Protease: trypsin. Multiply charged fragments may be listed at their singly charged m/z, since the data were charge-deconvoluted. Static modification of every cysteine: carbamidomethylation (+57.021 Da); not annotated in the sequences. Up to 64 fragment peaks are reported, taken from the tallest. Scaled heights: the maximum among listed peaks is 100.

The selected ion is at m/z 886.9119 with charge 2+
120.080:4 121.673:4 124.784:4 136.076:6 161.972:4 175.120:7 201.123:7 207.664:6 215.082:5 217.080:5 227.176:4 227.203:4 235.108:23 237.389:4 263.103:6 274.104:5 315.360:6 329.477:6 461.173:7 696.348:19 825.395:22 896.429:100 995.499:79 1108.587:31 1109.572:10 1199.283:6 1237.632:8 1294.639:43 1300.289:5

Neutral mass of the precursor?
Computed: 1771.809 Da. Method: (m/z − 1.00728) × 2.

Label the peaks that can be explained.
896.429 -> y7 | 995.499 -> y8 | 1294.639 -> y11 | 1108.587 -> y9 | 235.108 -> a2 | 825.395 -> y6 | 696.348 -> y5 | 1237.632 -> y10 | 175.120 -> y1 | 461.173 -> b4-H2O | 263.103 -> b2 | 274.104 -> internal SEG | 217.080 -> internal SE | 120.080 -> imm(F)

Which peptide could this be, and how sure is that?
1. DFSEGELVAETFCLR - 99%

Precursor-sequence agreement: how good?
Against the calculated m/z of 886.9116, the error is +0.3 ppm.